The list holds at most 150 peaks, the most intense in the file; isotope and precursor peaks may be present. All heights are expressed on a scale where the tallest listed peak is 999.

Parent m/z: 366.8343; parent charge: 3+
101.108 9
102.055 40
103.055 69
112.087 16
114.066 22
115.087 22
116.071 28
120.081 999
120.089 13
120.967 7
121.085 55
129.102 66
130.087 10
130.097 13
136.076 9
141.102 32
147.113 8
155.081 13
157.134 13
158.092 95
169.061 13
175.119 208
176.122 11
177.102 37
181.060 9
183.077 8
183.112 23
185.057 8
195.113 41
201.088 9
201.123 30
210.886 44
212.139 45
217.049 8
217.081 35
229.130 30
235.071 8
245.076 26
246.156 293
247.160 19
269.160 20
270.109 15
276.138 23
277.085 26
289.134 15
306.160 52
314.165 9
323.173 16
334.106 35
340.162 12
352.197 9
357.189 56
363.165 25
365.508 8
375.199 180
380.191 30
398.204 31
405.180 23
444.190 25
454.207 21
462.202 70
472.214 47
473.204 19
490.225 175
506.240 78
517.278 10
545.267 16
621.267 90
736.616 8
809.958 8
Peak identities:
175.119 y1 +R
246.156 y2 +A
375.199 y3 +E
490.225 y4 +D
276.138 b2 +KM(ox)
405.180 b3 +E
462.202 b4 +G
158.092 y1-17
229.130 y2-17
357.189 y3-18
472.214 y4-18
473.204 y4-17
212.139 b2-64
398.204 b4-64
444.190 b4-18
101.108 a1
183.077 int. EA-18
201.088 int. EA
217.081 int. DE-28
245.076 int. DE
277.085 int. M(ox)E
334.106 int. M(ox)EG
102.055 immonium E
112.087 immonium R-17
120.081 immonium F
121.085 immonium F M+1
176.122 y1 M+1
247.160 y2 M+1
Candidate: KM(ox)EGFDEAR
Confidence in the match: secure, 99%
Also possible: n/a
Modifications: oxidation on M2; Calculated mass: 1097.4812 Da; Bonds covered: 7 of 8; Source protein: Ribosomal silencing factor RsfS (rsfS, P54457); Location: 68-76; Protein's organism: Bacillus subtilis; Measured neutral mass: 1097.481 Da; Residues the ladder does not order: K1-M2

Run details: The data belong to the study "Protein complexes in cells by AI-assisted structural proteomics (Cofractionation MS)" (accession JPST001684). This one is from Bacillus subtilis subsp. subtilis str. 168. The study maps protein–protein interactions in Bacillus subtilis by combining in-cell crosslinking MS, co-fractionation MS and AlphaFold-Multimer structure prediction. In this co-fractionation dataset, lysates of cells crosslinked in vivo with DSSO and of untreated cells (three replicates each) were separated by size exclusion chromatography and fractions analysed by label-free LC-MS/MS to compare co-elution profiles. The sample: strain: 168. Proteins were proteolysed with trypsin. Instrument used: Q Exactive.